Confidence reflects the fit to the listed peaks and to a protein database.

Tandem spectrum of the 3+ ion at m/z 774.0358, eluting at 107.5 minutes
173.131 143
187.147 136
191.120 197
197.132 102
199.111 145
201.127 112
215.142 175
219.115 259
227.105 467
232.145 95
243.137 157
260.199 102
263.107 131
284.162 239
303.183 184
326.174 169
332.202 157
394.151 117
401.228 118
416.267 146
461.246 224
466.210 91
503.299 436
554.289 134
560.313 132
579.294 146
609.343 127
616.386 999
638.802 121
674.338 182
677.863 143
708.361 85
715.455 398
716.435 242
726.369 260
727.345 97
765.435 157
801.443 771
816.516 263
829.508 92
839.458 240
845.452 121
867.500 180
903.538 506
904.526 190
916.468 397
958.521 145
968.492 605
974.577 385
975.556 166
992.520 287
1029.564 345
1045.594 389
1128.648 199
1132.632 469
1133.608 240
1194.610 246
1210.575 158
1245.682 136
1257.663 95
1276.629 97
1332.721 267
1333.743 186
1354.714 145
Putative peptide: DFMIQGGDFVN(deam)GDGTGVASIYR (about even, 45%)
Observed mass: 2319.086 Da
Explained peaks: 609.343: y5 | 765.435: y7 | 1210.575: y12 | 263.107: b2

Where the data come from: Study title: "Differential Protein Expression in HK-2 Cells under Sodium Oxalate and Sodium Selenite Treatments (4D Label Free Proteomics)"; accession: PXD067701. Source species: Homo sapiens. Sample details: strain: HK-2; material: cells. The proteins were cleaved with trypsin. The spectra come from Q Exactive, and fragmentation was by HCD.